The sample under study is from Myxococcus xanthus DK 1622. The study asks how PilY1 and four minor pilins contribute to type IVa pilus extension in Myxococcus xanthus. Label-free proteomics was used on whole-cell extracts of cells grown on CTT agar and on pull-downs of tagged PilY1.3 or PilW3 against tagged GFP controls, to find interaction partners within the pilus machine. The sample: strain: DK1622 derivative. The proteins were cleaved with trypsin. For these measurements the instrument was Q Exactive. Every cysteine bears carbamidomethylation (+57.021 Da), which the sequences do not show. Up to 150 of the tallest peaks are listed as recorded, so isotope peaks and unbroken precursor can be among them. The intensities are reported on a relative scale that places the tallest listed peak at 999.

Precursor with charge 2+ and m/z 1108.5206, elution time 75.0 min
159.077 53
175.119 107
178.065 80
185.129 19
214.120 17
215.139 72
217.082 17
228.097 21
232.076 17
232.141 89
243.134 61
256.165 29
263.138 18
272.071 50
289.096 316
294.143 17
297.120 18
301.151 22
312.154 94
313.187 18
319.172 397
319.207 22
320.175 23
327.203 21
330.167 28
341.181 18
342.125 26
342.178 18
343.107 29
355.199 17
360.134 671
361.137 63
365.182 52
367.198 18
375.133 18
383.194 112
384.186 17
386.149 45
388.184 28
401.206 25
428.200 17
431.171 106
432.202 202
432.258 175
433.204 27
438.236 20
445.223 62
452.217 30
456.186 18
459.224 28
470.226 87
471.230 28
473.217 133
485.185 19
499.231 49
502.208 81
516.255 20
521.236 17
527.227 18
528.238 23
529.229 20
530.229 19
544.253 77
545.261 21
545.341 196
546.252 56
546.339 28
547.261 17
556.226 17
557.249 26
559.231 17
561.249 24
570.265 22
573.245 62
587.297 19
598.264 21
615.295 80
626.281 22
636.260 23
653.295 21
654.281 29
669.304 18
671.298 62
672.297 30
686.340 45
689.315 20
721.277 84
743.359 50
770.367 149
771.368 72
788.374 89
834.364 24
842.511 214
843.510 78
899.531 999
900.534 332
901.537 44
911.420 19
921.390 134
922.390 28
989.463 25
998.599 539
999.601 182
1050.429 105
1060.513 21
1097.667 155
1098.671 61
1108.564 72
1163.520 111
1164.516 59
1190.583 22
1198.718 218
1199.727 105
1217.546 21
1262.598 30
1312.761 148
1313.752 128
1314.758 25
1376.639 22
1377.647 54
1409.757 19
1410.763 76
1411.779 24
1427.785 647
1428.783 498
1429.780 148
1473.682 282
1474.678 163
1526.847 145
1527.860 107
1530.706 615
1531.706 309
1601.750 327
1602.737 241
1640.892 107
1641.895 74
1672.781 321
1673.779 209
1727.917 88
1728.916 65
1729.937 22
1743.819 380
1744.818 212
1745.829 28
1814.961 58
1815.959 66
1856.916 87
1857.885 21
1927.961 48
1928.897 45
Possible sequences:
1. CQAIAAAGPNVLESLCEPCR: 0.99
Monoisotopic mass: 2215.0184 Da; Mass error: +3.7 ppm; Protein match: Histidine--tRNA ligase (hisS, Q1D613); Precursor neutral mass: 2215.027 Da; Stretches of unproven order: C1-Q2, P18-C19
Peaks accounted for: 175.119: y1+ | 432.202: y3+ | 561.249: y4+ | 721.277: y5+ | 834.364: y6+ | 921.390: y7+ | 1050.429: y8+ | 1163.520: y9+ | 1262.598: y10+ | 1376.639: y11+ | 1473.682: y12+ | 1530.706: y13+ | 1601.750: y14+ | 1672.781: y15+ | 1743.819: y16+ | 1856.916: y17+ | 1927.961: y18+ | 289.096: b2+ | 360.134: b3+ | 473.217: b4+ | 544.253: b5+ | 615.295: b6+ | 686.340: b7+ | 743.359: b8+ | 272.071: b2-NH3+ | 342.125: b3-H2O+ | 343.107: b3-NH3+ | 456.186: b4-NH3+ | 527.227: b5-NH3+ | 598.264: b6-NH3+ | 669.304: b7-NH3+ | 445.223: a4+ | 587.297: a6+ | 185.129: int(AI) | 214.120: int(NV) | 217.082: int(ES) | 256.165: int(AIA) | 313.187: int(QAI) | 327.203: int(NVL) | 361.137: b3+ 13C | 433.204: y3+ 13C | 545.261: b5+ 13C | 922.390: y7+ 13C | 1164.516: y9+ 13C | 1474.678: y12+ 13C | 1531.706: y13+ 13C | 1673.779: y15+ 13C | 1744.818: y16+ 13C | 1745.829: y16+ 13C2
Another precursor seems to contribute: ELSASSNVDNTVVGPSILISGR/2 at m/z 1108.08, with 232.141: y2+ | 243.134: b2+ | 319.172: y3+ | 330.167: b3+ | 401.206: b4+ | 432.258: y4+ | 545.341: y5+ | 689.315: b7+ | 842.511: y8+ | 899.531: y9+ | 998.599: y10+ | 1097.667: y11+ | 1198.718: y12+ | 1312.761: y13+ | 1427.785: y14+ | 1526.847: y15+ | 1640.892: y16+ | 1814.961: y18+